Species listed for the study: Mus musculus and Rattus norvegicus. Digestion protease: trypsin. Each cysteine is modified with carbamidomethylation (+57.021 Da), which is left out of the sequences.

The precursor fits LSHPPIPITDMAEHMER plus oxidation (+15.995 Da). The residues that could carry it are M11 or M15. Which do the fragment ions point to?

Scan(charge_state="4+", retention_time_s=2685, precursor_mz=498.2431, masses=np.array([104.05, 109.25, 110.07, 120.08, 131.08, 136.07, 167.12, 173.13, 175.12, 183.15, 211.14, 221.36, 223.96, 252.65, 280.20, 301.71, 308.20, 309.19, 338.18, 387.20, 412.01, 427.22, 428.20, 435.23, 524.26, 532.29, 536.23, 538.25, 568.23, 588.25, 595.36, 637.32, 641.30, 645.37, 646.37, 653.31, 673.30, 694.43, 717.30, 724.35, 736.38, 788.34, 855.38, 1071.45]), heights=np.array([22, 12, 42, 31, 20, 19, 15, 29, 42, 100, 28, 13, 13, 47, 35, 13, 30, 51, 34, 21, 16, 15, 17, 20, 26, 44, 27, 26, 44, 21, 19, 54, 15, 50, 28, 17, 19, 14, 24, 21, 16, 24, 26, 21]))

LSHPPIPITDMAEHM(ox)ER, with M15 as the site. The ions y4 at 588.25, y5 at 717.30 and y6 at 788.34 fit M15 and not M11.

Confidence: very high
Annotated peaks:
104.05	Imm-M
110.07	Imm-H
173.13	a2
175.12	y1
308.20	internal PPI
338.18	b3
387.20	y3-CH4SO
427.22	internal PITD
435.23	b4
524.26	y4-CH4SO
532.29	b5
536.23	y9-CH4SO^2
568.23	y9^2
588.25	y4
641.30	y11-CH4SO^2
645.37	b6
673.30	y11^2
717.30	y5
788.34	y6
855.38	y7-CH4SO
1071.45	y9-CH4SO